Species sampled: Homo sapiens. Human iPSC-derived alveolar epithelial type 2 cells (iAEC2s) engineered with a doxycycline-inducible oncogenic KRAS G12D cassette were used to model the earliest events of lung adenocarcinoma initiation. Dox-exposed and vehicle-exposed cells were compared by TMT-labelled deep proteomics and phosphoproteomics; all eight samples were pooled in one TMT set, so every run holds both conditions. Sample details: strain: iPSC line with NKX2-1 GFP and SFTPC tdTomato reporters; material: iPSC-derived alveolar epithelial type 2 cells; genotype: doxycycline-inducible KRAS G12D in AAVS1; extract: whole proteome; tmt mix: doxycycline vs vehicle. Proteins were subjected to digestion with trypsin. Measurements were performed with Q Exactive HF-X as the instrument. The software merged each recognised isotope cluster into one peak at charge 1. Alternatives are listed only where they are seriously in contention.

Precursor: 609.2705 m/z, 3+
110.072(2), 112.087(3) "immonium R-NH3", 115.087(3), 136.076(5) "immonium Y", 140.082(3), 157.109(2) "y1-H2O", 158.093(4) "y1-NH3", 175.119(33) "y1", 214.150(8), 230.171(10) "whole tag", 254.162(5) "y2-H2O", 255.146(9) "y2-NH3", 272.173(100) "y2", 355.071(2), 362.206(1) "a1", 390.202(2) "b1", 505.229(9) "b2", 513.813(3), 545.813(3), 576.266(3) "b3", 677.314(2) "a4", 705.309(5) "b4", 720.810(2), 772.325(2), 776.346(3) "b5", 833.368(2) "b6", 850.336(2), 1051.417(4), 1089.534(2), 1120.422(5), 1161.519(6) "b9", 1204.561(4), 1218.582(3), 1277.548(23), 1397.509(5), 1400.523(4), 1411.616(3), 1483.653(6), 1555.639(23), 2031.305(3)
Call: [+229.1629]-C[+57.0215]DAEAGRGDDYDPR (confidence 99%)
Mods: a TMT 6/10/11-plex tag on the N-terminus and carbamidomethylation on C1
Formula: C70[13C]4H113N22[15N]O29S
Monoisotopic mass: 1824.7900 Da
Error: -0.2 ppm
Intensity explained: 64%
Cleavages seen: 9 of 13
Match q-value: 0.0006
Protein match: E3 ubiquitin-protein ligase MYCBP2 (MYCBP2, O75592)
Location: 4558-4571
Measured neutral mass: 1824.790 Da
Residues the ladder does not order: R7-D9, D10-D12